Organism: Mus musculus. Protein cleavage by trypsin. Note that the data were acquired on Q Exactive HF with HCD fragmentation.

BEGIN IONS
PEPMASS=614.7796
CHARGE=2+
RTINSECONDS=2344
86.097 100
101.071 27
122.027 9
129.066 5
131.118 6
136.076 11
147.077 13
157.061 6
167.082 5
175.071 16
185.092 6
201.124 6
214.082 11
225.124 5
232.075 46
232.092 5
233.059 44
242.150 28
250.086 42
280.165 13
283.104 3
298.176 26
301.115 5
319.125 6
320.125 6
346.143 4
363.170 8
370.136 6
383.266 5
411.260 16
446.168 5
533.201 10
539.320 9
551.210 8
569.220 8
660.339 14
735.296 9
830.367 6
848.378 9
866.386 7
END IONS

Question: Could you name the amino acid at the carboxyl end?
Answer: Cysteine, written C.

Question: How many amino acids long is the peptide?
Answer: Number of residues: 12.

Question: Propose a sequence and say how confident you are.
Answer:
1. SSGSSYPSLLQC (very high, 99%)

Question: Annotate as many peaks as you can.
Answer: 122.027 y1, 250.086 y2, 363.170 y3, 660.339 y6, 175.071 b2, 232.092 b3, 319.125 b4, 569.220 b6, 866.386 b9, 232.075 y2-H2O, 233.059 y2-NH3, 346.143 y3-NH3, 157.061 b2-H2O, 214.082 b3-H2O, 301.115 b4-H2O, 551.210 b6-H2O, 735.296 b8-H2O, 848.378 b9-H2O, 147.077 a2, 167.082 PS-H2O internal, 185.092 PS internal, 201.124 SL internal, 242.150 LQ internal, 280.165 PSL-H2O internal, 298.176 PSL internal, 411.260 PSLL internal, 539.320 PSLLQ internal, 86.097 immonium L/I, 101.071 immonium Q, 136.076 immonium Y